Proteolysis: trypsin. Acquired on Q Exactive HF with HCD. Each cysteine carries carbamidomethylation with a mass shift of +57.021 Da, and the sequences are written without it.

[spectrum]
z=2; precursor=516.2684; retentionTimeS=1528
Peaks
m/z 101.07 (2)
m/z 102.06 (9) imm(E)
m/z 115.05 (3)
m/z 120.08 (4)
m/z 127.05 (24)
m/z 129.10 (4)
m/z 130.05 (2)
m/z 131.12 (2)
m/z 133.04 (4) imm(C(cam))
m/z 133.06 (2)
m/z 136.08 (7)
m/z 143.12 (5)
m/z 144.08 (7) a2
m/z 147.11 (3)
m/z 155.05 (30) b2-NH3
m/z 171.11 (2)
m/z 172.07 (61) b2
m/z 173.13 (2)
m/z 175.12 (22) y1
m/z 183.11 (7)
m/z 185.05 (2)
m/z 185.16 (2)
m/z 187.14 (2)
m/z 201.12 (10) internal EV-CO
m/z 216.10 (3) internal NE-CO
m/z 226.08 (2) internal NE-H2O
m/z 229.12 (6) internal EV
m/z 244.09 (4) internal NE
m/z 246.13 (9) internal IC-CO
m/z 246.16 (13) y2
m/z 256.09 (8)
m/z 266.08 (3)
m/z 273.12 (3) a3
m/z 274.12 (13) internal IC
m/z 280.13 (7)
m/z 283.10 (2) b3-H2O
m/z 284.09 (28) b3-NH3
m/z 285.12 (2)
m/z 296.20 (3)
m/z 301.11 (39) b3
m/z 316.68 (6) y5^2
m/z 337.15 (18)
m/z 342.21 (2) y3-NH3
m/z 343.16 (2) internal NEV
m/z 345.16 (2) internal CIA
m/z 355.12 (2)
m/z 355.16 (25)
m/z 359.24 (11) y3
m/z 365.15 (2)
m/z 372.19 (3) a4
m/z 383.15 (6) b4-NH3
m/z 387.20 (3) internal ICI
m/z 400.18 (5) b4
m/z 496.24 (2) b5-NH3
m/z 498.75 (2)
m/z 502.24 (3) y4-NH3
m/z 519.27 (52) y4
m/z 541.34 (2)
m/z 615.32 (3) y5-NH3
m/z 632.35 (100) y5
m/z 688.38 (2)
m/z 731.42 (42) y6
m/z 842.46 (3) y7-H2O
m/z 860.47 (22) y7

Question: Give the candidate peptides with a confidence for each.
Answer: GNEVICIAR (prob. 99%)

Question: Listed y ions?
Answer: y1, y2, y3, y4, y5, y6 and y7.

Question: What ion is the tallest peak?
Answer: m/z 632.35 is y5: the last 5 residues (ICIAR), charge 1+.

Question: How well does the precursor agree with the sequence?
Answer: The error is -0.7 ppm, given a calculated m/z of 516.2688.